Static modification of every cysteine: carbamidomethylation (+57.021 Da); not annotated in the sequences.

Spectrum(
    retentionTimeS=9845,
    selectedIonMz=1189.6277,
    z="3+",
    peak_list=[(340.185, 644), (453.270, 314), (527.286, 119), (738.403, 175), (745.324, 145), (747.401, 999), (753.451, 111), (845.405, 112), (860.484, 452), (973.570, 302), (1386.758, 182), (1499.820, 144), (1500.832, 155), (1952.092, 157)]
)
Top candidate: TENIESAVAEENASGIPEIIIGDLQILPDAFVAK
Confidence: low
Precursor neutral mass: 3565.861 Da
Peaks accounted for:
- 747.401: y7
- 860.484: y8
- 973.570: y9
- 1386.758: y13
- 1499.820: y14
- 1952.092: y18
- 745.324: b7
- 340.185: int. IPE
- 453.270: int. IPEI
- 1500.832: y14 M+1

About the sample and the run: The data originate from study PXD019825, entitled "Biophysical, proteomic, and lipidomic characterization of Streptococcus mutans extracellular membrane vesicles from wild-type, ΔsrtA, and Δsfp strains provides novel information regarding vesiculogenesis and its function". Species of origin: Streptococcus mutans serotype C. The sample: material: cytoplasmic membrane; medium: Terleckyj defined medium; genotype: srtA deletion. Enzymatic digestion was performed using trypsin. Acquisition instrument: Q Exactive HF.